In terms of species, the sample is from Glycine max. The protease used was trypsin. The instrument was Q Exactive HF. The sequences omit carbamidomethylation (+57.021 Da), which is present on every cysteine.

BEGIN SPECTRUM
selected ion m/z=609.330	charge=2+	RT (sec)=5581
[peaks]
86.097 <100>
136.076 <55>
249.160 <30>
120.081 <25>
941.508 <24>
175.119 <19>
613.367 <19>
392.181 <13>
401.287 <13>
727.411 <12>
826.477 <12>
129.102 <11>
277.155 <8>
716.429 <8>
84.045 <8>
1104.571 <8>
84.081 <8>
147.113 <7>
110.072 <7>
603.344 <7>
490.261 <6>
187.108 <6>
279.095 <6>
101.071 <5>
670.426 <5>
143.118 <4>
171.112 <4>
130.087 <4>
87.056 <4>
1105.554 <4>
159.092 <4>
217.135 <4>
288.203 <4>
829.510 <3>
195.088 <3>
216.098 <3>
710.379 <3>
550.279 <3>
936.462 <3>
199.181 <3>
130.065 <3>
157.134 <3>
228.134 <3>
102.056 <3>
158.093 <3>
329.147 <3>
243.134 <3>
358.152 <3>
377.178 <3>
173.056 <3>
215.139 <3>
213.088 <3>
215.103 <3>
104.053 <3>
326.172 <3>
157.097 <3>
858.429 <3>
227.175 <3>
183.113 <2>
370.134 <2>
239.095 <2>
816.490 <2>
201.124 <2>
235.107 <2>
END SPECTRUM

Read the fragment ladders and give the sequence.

The precursor at m/z 609.330 with charge 2+ has a neutral mass of 1216.645 Da.

y ions, from the C-terminus, starting at water plus a proton (19.018):
y1 175.119: +156.101 = R
y2 288.203: +113.084 = L/I
y3 401.287: +113.084 = L/I
y5 613.367: +212.080 = tentatively D + P, order unknown
y6 727.411: +114.044 = N
y7 826.477: +99.066 = V
y8 941.508: +115.031 = D
y9 1104.571: +163.063 = Y
From the last y ion to the whole peptide (MH+): 113.08 = L/I

Starting from a proton (1.007), the b series reads from the N-terminus:
b2 277.155: +276.148 = tentatively L/I + Y, order unknown
b3 392.181: +115.026 = D

Result: LYDVN[212.080 Da]LLR, incomplete where a mass is shown. L stands for leucine or isoleucine, which have the same mass.

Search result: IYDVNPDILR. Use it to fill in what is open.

212.080 = PD (calculated 212.080)
The whole peptide comes to 1216.645 Da, against 1216.645 measured.

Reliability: very strong
Fragment assignments: Imm-L/I at 86.097, Imm-N at 87.056, Imm-Y at 136.076, y1-NH3 at 158.093, y1 at 175.119, internal-DV-CO at 187.108, internal-IL-CO at 199.181, internal-PD at 213.088, internal-DV at 215.103, internal-IL at 227.175, a2 at 249.160, b2 at 277.155, internal-YD at 279.095, y2 at 288.203, internal-PDI at 326.172, internal-DVN at 329.147, b3 at 392.181, y3 at 401.287, y5 at 613.367, y6-NH3 at 710.379, y6 at 727.411, y7 at 826.477, y8 at 941.508, y9 at 1104.571